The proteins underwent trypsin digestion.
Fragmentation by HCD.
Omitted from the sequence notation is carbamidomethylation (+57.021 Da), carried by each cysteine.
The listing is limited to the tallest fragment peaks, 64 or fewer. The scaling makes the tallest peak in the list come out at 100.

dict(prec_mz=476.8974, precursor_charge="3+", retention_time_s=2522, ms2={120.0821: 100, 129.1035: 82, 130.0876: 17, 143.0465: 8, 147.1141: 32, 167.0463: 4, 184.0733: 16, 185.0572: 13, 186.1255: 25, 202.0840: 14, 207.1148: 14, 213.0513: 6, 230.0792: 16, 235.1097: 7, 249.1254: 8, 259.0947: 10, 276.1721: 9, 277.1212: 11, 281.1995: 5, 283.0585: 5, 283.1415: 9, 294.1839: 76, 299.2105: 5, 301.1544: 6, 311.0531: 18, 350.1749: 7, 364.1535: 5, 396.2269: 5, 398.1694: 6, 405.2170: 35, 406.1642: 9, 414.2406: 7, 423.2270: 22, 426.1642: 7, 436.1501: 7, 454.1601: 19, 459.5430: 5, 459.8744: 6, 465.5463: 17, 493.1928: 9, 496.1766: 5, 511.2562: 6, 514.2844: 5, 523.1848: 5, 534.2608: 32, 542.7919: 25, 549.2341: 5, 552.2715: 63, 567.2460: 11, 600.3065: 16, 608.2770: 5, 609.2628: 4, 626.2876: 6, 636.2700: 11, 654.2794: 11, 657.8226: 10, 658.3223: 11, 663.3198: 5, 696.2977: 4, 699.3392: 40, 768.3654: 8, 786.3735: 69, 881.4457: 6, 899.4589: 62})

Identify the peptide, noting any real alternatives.
NDDGKLSFEEFK (confidence 99%)

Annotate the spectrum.
120.0821,imm(F)
129.1035,y1-H2O
294.1839,y2
786.3735,y6
552.2715,y4
899.4589,y7
699.3392,y5
405.2170,y3-H2O
147.1141,y1
534.2608,y4-H2O
186.1255,int(GK)
542.7919,y9^2
423.2270,y3
130.0876,y1-NH3
230.0792,b2
600.3065,y10^2
202.0840,a2
207.1148,int(SF-CO)
277.1212,int(FE)
658.3223,y11^2 13C
657.8226,y11^2
259.0947,int(EE)
276.1721,y2-H2O
406.1642,int(FEE)
249.1254,int(FE-CO)
768.3654,y6-H2O
414.2406,int(DGKL)
350.1749,y5^2
235.1097,int(SF)
213.0513,b2-NH3
301.1544,int(DGK)
881.4457,y7-H2O
626.2876,b6-NH3
364.1535,int(SFE)
514.2844,y8^2
299.2105,int(GKL)

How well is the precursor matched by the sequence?
Calculated m/z: 476.8929; error: +9.4 ppm.

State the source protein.
N-terminal EF-hand calcium-binding protein 1 (NECAB1, Q8N987), residues 41 to 52.

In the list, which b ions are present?
b2.